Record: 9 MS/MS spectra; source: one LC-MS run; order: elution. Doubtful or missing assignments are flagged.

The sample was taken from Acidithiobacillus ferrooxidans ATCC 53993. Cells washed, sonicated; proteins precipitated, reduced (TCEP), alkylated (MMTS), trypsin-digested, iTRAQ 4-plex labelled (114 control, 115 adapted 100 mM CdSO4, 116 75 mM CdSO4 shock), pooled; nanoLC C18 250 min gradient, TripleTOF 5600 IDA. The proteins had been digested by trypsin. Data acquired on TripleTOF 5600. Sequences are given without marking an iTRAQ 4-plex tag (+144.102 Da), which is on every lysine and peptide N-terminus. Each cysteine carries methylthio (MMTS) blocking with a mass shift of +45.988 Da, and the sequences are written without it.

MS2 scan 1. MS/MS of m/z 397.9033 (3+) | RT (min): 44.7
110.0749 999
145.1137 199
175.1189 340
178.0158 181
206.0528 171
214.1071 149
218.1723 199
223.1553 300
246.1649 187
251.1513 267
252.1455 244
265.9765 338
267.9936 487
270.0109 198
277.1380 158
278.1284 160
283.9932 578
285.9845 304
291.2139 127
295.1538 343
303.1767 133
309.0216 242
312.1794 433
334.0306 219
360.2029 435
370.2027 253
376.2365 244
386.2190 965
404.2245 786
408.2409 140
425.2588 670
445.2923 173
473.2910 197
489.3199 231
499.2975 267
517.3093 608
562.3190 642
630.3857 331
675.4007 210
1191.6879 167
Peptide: TGTLLHIHR, very high, 99%
Calculated mass: 1190.7006 Da
Precursor error: -10.5 ppm
Matched intensity: 50%
Backbone bonds with an ion: 7 of 8
Observed mass: 1190.688 Da
Peaks accounted for: {"175.1189": "y1", "223.1553": "internal LH-28", "251.1513": "internal LH", "295.1538": "y2-17", "303.1767": "b2", "312.1794": "y2", "376.2365": "a3", "386.2190": "b3-18", "404.2245": "b3", "408.2409": "y3-17", "425.2588": "y3", "499.2975": "b4-18", "517.3093": "b4", "562.3190": "y4", "630.3857": "b5", "675.4007": "y5"}

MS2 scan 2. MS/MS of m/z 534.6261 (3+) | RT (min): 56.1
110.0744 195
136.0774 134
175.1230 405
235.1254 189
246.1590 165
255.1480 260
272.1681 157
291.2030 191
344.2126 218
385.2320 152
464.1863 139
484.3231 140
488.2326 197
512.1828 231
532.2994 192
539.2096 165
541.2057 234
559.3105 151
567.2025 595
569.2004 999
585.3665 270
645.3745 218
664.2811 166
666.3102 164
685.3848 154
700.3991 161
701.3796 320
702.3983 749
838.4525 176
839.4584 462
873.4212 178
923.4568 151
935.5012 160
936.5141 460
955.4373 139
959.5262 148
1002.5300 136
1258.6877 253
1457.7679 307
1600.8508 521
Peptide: AQPAAYRDTVLPR, high, 90%
Calculated mass: 1600.8807 Da
Precursor error: -15.1 ppm
Matched intensity: 19%
Backbone bonds with an ion: 5 of 12
Observed mass: 1600.856 Da
Peaks accounted for: {"136.0774": "Y immonium", "255.1480": "y2-17", "272.1681": "y2", "484.3231": "y4", "585.3665": "y5", "700.3991": "y6", "839.4584": "y7-17", "1002.5300": "y8-17", "1258.6877": "y11"}

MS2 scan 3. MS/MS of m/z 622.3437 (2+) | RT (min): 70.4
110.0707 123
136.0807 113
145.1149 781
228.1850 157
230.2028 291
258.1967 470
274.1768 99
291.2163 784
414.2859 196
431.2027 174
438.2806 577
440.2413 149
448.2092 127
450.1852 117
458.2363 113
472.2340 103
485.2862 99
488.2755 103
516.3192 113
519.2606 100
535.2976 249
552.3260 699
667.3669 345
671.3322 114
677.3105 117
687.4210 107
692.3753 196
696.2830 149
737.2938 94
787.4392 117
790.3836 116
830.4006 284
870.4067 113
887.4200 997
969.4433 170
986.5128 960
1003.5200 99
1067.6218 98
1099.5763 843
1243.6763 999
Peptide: IVGYDNFK, high, 95%; LVGYDNFK, very low, 5%
Calculated mass: 1242.6852 Da
Precursor error: -9.9 ppm
Matched intensity: 39%
Backbone bonds with an ion: 5 of 7
Observed mass: 1242.673 Da
Peaks accounted for (top candidate): {"230.2028": "a1", "258.1967": "b1", "291.2163": "y1", "414.2859": "b3", "438.2806": "y2", "535.2976": "y3-17", "552.3260": "y3", "692.3753": "b5", "870.4067": "y6-17", "986.5128": "y7"}

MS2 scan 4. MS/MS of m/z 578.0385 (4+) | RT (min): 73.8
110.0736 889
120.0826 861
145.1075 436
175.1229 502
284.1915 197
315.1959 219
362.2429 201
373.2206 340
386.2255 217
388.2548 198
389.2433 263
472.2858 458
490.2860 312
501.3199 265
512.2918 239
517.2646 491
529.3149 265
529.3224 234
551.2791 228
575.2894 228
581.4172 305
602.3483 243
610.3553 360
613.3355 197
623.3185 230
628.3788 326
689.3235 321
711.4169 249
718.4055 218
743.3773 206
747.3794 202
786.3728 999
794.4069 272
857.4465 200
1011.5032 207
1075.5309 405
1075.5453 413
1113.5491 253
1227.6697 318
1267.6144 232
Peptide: RVEVTSSGDSTFIPGDQVDR, high, 90%
Calculated mass: 2308.1417 Da
Precursor error: -7.3 ppm
Matched intensity: 38%
Backbone bonds with an ion: 6 of 19
Observed mass: 2308.125 Da
Peaks accounted for: {"120.0826": "F immonium", "145.1075": "tag ion", "501.3199": "a3", "512.2918": "b3-17", "517.2646": "y4", "529.3224": "b3", "623.3185": "b11-18^2", "628.3788": "b4", "689.3235": "y6", "711.4169": "b5-18", "786.3728": "y7", "1075.5453": "b9"}

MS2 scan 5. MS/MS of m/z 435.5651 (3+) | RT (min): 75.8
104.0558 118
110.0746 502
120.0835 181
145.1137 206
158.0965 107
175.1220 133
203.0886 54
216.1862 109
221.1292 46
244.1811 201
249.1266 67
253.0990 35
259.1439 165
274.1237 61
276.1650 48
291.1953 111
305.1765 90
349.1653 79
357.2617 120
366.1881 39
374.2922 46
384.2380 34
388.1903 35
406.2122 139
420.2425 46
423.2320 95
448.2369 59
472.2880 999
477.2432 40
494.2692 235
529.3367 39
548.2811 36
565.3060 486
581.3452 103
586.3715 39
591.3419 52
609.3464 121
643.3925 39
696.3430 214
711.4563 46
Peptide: VLDHMAAFTR, very high, 99%
Calculated mass: 1303.6829 Da
Precursor error: -7.2 ppm
Matched intensity: 64%
Backbone bonds with an ion: 9 of 9
Observed mass: 1303.673 Da
Peaks accounted for: {"120.0835": "F immonium", "175.1220": "y1", "216.1862": "a1", "244.1811": "b1", "259.1439": "y2-17", "276.1650": "y2", "305.1765": "b4^2", "357.2617": "b2", "406.2122": "b6^2", "423.2320": "y3", "472.2880": "b3", "477.2432": "y4-17", "494.2692": "y4", "548.2811": "y5-17", "565.3060": "y5", "591.3419": "b4-18", "609.3464": "b4", "696.3430": "y6"}

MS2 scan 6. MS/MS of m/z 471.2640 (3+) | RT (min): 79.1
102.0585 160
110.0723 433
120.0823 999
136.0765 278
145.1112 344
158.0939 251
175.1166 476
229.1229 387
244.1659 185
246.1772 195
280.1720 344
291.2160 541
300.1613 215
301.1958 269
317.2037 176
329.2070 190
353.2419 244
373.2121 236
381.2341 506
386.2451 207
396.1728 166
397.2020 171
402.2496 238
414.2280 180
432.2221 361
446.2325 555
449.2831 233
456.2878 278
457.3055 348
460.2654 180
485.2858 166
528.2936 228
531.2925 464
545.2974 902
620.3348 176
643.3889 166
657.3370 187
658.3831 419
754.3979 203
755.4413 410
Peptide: VHFEPLVEAAR, very high, 99%
Calculated mass: 1410.7741 Da
Precursor error: -2.8 ppm
Matched intensity: 48%
Backbone bonds with an ion: 7 of 10
Observed mass: 1410.770 Da
Peaks accounted for: {"110.0723": "H immonium", "120.0823": "F immonium", "158.0939": "y1-17", "175.1166": "y1", "300.1613": "y3-17", "353.2419": "a2", "381.2341": "b2", "446.2325": "y4", "528.2936": "b3", "545.2974": "y5", "657.3370": "b4", "658.3831": "y6", "754.3979": "b5", "755.4413": "y7"}

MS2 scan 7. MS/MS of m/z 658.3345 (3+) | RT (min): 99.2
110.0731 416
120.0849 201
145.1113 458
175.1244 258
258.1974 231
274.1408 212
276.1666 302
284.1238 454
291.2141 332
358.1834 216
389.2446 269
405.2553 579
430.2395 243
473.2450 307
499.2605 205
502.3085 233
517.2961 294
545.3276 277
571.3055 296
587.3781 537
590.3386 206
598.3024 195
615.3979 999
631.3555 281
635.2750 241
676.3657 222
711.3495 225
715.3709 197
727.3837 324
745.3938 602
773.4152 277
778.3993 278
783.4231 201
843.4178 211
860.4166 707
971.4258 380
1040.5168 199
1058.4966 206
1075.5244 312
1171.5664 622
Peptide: IFPLPADSQDNNQLTR, very high, 99%
Calculated mass: 1972.0136 Da
Precursor error: -16.2 ppm
Matched intensity: 42%
Backbone bonds with an ion: 10 of 15
Observed mass: 1971.982 Da
Peaks accounted for: {"258.1974": "b1", "276.1666": "y2", "284.1238": "internal PAD", "389.2446": "y3", "405.2553": "b2", "502.3085": "b3", "615.3979": "b4", "631.3555": "y5", "727.3837": "y6-18", "745.3938": "y6", "860.4166": "y7", "1058.4966": "y9-17", "1075.5244": "y9"}

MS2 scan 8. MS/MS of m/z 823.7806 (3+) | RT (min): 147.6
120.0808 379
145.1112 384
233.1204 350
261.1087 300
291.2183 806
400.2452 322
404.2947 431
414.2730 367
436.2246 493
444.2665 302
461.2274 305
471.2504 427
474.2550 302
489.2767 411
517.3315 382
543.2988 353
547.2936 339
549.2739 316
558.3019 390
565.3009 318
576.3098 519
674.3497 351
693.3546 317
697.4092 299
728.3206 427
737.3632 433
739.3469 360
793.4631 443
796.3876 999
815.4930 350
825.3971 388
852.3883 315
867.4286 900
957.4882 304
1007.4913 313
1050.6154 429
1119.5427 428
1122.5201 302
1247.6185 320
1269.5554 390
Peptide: SVSASYGAPPSATVGSLEFLLK, high, 90%
Calculated mass: 2468.3406 Da
Precursor error: -8.4 ppm
Matched intensity: 35%
Backbone bonds with an ion: 7 of 21
Observed mass: 2468.320 Da
Peaks accounted for: {"120.0808": "F immonium", "291.2183": "y1", "404.2947": "y2", "489.2767": "b4", "558.3019": "b5-18", "576.3098": "b5", "793.4631": "y14-17^2", "796.3876": "b7", "867.4286": "b8", "1050.6154": "y8"}

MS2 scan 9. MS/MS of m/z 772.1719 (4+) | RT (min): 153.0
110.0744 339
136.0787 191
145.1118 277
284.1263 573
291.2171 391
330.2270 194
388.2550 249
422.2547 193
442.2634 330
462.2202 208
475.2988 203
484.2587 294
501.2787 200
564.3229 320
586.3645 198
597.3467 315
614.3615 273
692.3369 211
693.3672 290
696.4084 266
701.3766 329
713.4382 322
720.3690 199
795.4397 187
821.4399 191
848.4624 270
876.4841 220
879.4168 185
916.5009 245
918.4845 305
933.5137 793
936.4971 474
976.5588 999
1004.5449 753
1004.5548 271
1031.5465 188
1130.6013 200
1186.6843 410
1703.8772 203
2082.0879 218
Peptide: AREIVYGAPLPADLQAEVLAGYAELRR, low, 60%; another sequence or form, low, 40%
Observed mass: 3084.658 Da
Peaks accounted for: {"484.2587": "b3-17", "501.2787": "b3", "597.3467": "b4-17", "614.3615": "b4", "696.4084": "b5-17", "713.4382": "b5", "876.4841": "b6", "916.5009": "b7-17", "918.4845": "y8-17", "933.5137": "b7", "936.4971": "y17^2", "976.5588": "a8", "1004.5548": "b8", "1031.5465": "y9-17", "1130.6013": "y10-17", "1703.8772": "y15", "2082.0879": "y19"}